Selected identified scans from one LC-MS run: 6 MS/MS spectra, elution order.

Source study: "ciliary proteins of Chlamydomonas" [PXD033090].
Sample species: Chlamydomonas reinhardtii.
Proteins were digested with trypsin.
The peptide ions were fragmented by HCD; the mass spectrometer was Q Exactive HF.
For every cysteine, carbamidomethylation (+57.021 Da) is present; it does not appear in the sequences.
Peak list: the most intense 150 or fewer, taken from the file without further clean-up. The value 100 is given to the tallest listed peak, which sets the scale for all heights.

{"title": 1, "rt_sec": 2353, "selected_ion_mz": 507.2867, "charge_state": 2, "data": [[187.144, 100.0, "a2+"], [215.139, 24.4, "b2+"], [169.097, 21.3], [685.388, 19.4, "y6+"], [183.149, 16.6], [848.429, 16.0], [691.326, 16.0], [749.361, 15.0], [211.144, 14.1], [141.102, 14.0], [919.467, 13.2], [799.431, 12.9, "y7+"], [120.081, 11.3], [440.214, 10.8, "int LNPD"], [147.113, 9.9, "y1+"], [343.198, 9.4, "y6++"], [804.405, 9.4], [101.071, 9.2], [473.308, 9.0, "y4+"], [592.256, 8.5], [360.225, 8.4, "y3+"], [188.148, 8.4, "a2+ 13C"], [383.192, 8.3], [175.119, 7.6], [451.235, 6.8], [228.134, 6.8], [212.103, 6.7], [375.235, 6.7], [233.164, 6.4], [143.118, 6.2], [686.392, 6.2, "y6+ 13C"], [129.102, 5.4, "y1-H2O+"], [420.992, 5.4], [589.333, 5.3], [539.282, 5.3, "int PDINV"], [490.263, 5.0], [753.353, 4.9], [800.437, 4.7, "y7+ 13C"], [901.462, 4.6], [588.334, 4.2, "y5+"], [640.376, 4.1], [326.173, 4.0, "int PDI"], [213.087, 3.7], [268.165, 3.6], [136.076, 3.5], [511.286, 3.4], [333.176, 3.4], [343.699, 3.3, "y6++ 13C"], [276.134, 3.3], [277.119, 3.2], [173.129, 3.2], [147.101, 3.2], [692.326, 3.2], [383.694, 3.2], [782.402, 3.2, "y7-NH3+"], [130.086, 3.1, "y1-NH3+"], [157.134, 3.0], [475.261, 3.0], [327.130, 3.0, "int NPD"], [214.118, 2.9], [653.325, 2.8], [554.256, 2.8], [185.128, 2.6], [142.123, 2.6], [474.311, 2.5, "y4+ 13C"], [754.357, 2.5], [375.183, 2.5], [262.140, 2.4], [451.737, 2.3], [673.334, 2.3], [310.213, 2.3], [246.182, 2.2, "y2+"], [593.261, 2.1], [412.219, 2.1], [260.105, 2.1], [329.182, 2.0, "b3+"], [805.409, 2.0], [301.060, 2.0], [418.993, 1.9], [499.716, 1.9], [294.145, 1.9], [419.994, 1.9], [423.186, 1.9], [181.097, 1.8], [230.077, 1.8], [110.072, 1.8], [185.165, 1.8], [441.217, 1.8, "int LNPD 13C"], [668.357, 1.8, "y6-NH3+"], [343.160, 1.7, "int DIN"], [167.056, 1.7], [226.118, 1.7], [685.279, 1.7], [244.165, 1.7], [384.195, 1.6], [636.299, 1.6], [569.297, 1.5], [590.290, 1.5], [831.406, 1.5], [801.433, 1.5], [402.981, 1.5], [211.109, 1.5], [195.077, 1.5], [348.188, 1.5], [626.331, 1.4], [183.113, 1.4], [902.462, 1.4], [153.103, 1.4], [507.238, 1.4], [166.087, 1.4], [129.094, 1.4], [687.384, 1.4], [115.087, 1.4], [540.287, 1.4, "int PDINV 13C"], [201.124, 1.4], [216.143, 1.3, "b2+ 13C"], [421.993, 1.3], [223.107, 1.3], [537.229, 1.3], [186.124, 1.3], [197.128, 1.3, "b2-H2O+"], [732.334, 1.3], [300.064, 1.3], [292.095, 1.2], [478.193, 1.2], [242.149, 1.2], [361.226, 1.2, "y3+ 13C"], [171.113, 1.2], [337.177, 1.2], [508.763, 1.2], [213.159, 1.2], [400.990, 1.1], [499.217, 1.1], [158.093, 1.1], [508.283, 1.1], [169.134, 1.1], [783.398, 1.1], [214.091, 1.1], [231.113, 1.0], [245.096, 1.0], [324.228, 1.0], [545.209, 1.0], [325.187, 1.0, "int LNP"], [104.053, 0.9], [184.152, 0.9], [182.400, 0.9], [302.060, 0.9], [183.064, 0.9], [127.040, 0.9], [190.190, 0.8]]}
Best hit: TLNPDINVK, 0.99
Modified residues: none | Bonds covered: 7 of 8

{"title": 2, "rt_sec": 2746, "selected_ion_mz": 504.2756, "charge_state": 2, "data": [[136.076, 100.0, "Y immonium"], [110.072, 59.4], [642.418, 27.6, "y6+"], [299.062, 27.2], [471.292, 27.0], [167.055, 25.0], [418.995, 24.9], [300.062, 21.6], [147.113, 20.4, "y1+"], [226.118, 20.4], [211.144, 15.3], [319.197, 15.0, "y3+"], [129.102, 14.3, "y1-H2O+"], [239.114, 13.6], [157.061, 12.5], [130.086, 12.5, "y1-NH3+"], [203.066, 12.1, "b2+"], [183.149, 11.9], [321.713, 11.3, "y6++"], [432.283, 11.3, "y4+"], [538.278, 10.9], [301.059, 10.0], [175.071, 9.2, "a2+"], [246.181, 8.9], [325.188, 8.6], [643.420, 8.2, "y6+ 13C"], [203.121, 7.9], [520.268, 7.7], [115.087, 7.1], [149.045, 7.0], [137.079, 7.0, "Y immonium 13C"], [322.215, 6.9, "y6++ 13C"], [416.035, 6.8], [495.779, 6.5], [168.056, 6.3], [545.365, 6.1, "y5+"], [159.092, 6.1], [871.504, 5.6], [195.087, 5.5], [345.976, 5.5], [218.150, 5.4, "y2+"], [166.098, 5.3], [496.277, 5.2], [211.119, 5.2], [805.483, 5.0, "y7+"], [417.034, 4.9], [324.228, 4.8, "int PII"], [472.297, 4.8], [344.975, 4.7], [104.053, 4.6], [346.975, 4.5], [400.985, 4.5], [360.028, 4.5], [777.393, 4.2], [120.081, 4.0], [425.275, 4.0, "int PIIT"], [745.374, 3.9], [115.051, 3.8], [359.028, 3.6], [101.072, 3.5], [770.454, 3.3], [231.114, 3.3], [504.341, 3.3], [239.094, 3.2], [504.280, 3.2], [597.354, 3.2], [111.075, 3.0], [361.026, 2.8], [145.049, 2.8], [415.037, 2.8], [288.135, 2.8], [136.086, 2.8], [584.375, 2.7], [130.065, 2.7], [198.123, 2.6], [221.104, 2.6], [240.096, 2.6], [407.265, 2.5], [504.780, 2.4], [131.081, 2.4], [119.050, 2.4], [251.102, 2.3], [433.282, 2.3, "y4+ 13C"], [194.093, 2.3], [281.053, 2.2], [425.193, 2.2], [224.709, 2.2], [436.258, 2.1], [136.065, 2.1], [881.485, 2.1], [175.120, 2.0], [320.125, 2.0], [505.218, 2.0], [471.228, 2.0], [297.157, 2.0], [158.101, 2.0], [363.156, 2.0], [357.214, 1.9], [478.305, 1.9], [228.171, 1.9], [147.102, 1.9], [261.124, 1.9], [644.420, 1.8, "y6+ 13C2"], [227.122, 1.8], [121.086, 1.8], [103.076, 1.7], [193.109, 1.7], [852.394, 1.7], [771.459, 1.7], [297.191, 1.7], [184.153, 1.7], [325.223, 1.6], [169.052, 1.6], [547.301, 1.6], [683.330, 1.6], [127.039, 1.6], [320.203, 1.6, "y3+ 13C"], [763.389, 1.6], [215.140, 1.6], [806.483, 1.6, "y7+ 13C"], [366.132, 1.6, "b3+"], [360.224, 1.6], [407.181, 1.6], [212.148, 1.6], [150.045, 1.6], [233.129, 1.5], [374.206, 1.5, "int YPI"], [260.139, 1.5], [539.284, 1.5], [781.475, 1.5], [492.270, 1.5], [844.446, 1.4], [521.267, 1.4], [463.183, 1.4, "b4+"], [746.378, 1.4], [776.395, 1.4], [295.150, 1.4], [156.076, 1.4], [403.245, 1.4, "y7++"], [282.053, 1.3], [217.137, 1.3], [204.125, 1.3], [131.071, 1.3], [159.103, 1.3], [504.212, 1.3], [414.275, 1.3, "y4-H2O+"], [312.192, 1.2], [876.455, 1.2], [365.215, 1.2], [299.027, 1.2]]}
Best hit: SDYPIITAK, 0.99
Modified residues: none | Bonds covered: 7 of 8
Probably co-isolated: HTWLPQVK [z=2] - b2+ 239.114, y2+ 246.181, b3+ 425.193, y4+ 471.292, b4+ 538.278, y5+ 584.375, b6+ 763.389, y6+ 770.454, y7+ 871.504

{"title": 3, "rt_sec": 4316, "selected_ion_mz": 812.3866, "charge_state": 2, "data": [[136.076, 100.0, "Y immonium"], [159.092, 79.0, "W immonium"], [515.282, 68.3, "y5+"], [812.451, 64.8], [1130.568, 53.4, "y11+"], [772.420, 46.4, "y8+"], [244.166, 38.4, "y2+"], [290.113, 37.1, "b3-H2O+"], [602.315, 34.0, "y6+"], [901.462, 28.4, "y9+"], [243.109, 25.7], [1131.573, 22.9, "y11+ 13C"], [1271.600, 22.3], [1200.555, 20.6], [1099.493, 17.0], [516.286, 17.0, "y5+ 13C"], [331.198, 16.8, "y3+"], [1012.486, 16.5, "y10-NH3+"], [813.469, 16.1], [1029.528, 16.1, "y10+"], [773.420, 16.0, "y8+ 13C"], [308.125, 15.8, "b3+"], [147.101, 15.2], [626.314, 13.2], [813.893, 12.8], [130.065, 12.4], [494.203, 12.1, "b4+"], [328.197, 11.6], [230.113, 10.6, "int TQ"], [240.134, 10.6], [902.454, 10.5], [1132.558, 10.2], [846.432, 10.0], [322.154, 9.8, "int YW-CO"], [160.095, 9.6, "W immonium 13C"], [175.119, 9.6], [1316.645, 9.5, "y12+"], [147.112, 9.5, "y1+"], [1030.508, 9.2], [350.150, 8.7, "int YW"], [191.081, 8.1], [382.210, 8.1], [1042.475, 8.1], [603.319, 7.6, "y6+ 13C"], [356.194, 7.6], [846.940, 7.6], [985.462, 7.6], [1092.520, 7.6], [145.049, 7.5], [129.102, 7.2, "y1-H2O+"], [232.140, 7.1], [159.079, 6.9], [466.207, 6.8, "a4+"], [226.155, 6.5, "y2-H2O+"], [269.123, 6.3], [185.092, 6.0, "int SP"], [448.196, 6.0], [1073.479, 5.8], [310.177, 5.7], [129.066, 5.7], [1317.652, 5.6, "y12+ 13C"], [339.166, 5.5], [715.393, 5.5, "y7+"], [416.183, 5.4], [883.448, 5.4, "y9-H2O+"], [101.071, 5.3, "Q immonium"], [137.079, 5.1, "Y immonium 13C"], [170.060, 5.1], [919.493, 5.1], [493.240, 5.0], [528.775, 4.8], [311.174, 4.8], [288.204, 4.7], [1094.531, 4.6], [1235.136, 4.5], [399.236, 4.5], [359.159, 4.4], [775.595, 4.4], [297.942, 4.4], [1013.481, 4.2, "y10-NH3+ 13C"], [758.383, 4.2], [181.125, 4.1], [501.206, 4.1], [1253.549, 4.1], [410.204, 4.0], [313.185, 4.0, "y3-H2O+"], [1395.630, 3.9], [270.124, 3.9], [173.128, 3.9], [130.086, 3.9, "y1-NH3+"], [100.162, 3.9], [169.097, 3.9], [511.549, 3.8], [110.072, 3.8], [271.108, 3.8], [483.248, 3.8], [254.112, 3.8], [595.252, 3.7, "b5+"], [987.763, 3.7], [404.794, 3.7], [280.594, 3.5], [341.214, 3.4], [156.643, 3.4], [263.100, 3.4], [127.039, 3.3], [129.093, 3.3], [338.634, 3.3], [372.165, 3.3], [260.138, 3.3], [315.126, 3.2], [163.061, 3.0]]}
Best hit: GSYWTQEGLSPSSPK, 0.99
Modified residues: none | Bonds covered: 11 of 14

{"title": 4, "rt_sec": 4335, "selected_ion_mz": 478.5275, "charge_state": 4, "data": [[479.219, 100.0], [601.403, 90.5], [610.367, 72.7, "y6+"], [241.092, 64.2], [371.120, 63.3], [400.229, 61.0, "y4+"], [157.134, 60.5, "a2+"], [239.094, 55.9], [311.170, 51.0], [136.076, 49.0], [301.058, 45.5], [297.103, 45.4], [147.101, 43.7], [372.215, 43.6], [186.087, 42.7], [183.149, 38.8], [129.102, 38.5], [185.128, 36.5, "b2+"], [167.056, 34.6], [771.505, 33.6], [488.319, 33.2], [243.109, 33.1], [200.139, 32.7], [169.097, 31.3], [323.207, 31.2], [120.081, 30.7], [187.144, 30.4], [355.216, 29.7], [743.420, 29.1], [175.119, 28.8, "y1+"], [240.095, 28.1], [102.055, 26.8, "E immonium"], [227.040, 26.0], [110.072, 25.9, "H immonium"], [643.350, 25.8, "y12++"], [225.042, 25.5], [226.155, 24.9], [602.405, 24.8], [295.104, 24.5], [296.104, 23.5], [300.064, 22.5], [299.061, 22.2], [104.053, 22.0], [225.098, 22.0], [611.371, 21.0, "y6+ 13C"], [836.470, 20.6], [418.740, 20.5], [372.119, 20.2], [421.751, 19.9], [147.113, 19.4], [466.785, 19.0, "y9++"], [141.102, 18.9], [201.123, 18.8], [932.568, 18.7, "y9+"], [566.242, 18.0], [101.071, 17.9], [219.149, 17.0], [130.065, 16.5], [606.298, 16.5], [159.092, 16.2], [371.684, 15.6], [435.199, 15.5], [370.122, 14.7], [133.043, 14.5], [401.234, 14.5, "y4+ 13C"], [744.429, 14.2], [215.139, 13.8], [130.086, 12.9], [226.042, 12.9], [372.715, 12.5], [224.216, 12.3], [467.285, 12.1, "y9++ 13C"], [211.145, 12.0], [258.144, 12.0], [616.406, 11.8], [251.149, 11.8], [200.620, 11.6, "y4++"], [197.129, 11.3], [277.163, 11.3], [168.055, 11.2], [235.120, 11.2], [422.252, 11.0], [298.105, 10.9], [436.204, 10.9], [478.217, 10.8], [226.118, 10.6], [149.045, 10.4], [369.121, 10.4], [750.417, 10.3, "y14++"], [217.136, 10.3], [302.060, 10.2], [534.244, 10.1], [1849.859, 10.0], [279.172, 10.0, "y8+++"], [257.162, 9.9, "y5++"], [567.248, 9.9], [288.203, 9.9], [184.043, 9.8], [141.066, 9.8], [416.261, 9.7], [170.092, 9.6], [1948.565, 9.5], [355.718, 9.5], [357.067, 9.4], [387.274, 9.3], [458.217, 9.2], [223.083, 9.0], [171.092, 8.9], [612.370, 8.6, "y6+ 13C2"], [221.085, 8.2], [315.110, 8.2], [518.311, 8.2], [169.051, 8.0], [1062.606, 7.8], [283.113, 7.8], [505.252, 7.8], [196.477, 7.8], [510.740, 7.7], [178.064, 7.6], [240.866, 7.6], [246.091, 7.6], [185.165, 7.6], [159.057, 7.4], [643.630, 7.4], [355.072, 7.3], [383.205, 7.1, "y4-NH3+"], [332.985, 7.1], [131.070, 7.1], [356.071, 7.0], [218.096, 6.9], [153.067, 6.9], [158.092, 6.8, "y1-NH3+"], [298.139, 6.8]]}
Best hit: LANITLHSEPPKPLPAGR, 0.99
Modified residues: none | Bonds covered: 9 of 17

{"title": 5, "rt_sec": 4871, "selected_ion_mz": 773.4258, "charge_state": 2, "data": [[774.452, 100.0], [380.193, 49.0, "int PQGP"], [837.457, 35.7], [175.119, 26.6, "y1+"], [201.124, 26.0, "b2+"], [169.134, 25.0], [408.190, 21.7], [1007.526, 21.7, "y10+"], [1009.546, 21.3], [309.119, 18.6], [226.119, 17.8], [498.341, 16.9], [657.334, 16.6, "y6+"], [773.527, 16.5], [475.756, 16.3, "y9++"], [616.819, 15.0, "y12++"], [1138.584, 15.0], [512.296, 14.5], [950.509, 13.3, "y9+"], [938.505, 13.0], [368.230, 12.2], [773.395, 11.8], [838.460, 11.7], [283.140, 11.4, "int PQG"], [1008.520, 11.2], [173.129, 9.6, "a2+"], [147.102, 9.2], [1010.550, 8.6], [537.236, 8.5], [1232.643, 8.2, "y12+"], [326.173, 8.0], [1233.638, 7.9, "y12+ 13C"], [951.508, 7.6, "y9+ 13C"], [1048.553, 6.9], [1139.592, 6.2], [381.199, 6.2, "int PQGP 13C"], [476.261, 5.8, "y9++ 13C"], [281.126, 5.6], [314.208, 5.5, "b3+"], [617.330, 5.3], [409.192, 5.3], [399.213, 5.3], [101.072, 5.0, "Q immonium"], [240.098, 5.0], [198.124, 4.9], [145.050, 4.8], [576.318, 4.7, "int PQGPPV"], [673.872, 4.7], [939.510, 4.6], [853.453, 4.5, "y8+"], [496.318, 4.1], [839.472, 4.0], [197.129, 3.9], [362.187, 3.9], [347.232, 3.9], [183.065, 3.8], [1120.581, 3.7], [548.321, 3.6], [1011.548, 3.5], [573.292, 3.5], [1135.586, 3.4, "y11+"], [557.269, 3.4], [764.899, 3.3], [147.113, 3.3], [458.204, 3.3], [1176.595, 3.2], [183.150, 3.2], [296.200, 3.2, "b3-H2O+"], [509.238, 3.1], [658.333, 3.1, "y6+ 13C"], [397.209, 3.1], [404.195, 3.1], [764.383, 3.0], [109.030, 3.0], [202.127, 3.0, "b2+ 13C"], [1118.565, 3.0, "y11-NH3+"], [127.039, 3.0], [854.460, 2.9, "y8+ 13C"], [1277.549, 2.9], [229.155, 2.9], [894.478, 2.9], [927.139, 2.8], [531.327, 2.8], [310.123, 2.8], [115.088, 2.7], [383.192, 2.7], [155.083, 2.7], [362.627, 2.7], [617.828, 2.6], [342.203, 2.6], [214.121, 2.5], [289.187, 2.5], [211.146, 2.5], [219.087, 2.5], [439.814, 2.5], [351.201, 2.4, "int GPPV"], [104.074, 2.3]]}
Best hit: TVLPQGPPVPAQADR, 0.99
Modified residues: none | Bonds covered: 8 of 14

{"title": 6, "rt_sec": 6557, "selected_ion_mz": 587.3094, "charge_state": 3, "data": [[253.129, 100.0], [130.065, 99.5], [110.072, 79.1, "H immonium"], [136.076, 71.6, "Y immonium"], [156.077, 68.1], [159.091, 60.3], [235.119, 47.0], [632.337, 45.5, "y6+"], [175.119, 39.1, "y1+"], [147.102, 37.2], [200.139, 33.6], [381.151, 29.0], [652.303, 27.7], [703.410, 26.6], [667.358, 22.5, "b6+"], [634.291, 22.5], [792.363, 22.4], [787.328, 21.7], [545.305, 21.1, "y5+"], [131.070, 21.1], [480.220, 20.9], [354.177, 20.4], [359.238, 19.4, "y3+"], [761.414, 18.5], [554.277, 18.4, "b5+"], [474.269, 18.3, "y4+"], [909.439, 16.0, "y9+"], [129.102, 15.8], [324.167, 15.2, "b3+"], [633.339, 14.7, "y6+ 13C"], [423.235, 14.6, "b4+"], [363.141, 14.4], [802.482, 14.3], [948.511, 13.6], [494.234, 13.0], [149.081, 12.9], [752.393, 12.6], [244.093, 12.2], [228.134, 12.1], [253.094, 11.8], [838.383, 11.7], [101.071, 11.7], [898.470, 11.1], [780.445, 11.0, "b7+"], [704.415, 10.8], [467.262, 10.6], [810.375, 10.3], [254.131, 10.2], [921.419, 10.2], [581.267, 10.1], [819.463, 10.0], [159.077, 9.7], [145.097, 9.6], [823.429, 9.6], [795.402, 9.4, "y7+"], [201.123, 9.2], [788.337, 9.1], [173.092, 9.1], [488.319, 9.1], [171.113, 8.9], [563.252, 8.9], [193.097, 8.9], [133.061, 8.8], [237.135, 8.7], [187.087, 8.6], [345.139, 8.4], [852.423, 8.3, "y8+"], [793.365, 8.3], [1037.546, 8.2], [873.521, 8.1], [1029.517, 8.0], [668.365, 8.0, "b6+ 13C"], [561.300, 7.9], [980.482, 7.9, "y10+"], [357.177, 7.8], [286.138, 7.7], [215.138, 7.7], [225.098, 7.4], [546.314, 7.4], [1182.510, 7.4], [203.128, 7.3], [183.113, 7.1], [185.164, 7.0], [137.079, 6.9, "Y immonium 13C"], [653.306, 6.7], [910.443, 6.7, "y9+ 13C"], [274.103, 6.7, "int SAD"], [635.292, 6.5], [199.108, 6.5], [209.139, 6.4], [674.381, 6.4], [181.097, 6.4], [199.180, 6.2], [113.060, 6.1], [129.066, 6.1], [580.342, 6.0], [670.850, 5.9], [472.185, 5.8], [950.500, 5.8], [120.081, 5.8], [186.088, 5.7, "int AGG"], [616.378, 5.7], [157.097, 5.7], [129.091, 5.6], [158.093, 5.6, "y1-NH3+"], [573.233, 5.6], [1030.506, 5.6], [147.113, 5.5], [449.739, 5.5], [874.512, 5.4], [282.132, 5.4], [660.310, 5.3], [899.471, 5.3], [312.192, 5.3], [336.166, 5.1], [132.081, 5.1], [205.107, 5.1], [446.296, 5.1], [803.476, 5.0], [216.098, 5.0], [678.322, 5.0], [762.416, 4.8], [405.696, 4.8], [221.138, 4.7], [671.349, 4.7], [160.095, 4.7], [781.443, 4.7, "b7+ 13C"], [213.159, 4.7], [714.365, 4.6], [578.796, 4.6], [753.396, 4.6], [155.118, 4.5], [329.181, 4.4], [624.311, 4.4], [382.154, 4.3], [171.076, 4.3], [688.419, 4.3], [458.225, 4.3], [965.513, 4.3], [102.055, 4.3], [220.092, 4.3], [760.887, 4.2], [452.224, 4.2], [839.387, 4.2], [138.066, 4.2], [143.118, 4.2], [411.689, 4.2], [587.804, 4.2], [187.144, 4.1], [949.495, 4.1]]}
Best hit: SVHVMLLAGGYSADIAR, 0.99
Modified residues: none | Bonds covered: 13 of 16